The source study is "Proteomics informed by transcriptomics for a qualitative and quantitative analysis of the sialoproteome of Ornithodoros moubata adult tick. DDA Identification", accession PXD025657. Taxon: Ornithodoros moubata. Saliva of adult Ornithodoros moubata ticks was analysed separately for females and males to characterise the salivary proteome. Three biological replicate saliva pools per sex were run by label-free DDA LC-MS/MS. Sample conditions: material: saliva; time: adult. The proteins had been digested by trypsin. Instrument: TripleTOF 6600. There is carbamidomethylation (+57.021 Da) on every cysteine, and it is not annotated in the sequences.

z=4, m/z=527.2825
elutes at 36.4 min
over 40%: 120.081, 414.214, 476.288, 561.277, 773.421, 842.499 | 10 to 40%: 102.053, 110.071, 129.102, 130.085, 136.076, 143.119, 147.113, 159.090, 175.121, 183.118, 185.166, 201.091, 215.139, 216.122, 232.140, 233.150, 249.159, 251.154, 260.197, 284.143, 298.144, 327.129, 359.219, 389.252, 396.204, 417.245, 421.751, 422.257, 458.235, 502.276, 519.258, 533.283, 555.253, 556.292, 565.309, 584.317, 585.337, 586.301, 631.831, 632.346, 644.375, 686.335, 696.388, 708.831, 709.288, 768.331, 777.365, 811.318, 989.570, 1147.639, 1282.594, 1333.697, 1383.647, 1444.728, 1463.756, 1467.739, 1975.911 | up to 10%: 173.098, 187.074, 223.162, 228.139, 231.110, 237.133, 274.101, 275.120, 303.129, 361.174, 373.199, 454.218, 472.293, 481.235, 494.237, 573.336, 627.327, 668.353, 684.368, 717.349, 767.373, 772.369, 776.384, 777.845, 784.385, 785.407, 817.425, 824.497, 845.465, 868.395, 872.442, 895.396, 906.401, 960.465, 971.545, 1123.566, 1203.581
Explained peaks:
| m/z | ion |
|---|---|
| 120.081 | imm(F) |
| 842.499 | y7+ |
| 476.288 | b4+ |
| 414.214 | b8-NH3++ |
| 773.421 | b7+ |
| 1147.639 | y10+ |
| 1333.697 | y12+ |
| 631.831 | y11++ |
| 644.375 | b6+ |
| 1444.728 | y13-H2O+ |
| 260.197 | y2+ |
| 129.102 | y1-H2O+ |
| 696.388 | internal PIKDEL |
| 147.113 | y1+ |
| 130.085 | y1-NH3+ |
| 989.570 | y8+ |
| 421.751 | y7++ |
| 565.309 | y10-H2O++ |
| 389.252 | internal KLF |
| 824.497 | y7-H2O+ |
| 573.336 | b5+ |
| 971.545 | y8-H2O+ |
Assignment: SKLFPAEADGTFPIKDELK
Estimated confidence: 0.99
Precursor error: -1.7 ppm
Matched intensity: 39%
Bond coverage: 10 of 18
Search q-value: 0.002
Taxon: Ornithodoros moubata
Observed mass: 2105.101 Da
Order not shown by the fragments: S1-F4, G10-T11, P13-E17